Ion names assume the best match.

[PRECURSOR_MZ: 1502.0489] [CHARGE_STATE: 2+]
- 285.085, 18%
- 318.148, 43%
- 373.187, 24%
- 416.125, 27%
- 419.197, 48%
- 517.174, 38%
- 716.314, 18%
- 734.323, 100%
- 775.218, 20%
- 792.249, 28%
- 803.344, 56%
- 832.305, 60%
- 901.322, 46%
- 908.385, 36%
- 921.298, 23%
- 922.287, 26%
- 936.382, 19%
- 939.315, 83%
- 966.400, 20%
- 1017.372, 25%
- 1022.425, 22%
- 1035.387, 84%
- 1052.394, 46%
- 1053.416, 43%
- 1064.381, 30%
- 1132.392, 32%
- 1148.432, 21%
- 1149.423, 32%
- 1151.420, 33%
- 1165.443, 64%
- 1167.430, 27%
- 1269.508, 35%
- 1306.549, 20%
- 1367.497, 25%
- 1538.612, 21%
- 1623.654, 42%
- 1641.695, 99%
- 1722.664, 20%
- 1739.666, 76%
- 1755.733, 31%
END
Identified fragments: y2 +S[Phospho]V at 285.085, y3 +M at 416.125, y4 +T at 517.174, y7 +PSM at 832.305, b8 at 792.249, b9 +F at 939.315, b10 +L at 1052.394, b14 at 1538.612, y3-H3PO4 at 318.148, y4-H3PO4 at 419.197, y7-H3PO4 at 734.323, y8-H3PO4 at 901.322, y9-H3PO4 at 1064.381, y10-H3PO4 at 1151.420, y12-H3PO4 at 1367.497, y15-H3PO4 at 1739.666, b8-NH3 at 775.218, b9-H2O at 921.298, b9-NH3 at 922.287, b10-NH3 at 1035.387, b11-H2O at 1148.432, b11-NH3 at 1149.423, internal PFQ at 373.187
Best hit: DDGEM[Oxidation]GGNFLNPFQSESYS[Phospho]PSMTMS[Phospho]V
Match probability: 0.90
Mods: oxidation on M5, phosphorylation on S19 and phosphorylation on S25
Formula: C119H177N29O52P2S3
Mass error: +3.3 ppm
Backbone bonds with an ion: 8 of 25
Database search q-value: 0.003
Organism: Homo sapiens
Measured neutral mass: 3002.083 Da

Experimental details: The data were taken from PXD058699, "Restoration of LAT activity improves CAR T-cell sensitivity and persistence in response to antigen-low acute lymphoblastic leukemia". Biological source: Homo sapiens. enzyme=trypsin. MS/MS acquired on Q Exactive HF-X. Fragment m/z values are singly charged equivalents where a charge could be assigned, and as recorded otherwise.